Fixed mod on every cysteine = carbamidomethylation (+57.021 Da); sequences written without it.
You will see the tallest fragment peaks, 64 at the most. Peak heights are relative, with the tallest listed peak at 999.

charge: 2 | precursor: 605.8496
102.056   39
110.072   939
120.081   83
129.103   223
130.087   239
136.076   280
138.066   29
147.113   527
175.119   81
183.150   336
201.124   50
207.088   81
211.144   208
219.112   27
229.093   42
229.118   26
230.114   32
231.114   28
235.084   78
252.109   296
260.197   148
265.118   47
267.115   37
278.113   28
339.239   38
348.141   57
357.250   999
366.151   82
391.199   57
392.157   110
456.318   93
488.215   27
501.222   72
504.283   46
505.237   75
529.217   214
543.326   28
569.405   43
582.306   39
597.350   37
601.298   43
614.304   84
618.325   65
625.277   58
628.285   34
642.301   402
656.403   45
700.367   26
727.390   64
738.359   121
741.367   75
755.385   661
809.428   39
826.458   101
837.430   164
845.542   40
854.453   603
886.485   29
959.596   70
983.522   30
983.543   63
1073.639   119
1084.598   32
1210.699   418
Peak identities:
ion	m/z
y1 +K	147.113
y2 +I	260.197
y3 +P	357.250
y4 +V	456.318
y5 +L	569.405
y8 +NYI	959.596
y9 +N	1073.639
b2 +HN	252.109
b3 +N	366.151
b4 +Y	529.217
b5 +I	642.301
b6 +L	755.385
b7 +V	854.453
y1-H2O	129.103
y1-NH3	130.087
y3-H2O	339.239
b2-NH3	235.084
b3-H2O	348.141
b5-NH3	625.277
b6-NH3	738.359
b7-NH3	837.430
a4	501.222
a5	614.304
a6	727.390
a7	826.458
p	1210.699
internal PI-CO	183.150
internal PI	211.144
internal NN	229.093
internal NY	278.113
internal NYI	391.199
internal NNY	392.157
internal NYIL	504.283
immonium H	110.072
immonium Y	136.076
Top hit: HNNYILVPIK, confident, 99%
PTMs: none
Formula: C57H91N15O14
Error: -1.9 ppm
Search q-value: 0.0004
Species: Trypanosoma brucei
Residues whose order the peaks leave open: none

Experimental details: Sample source (organism): Trypanosoma brucei. The sample: material: cells; time: bloodstream form. Proteolytic enzyme: trypsin. Which instrument? Q Exactive. Peaks come from MaxQuant's processed lists, in which most multiply charged fragments are given as 1+.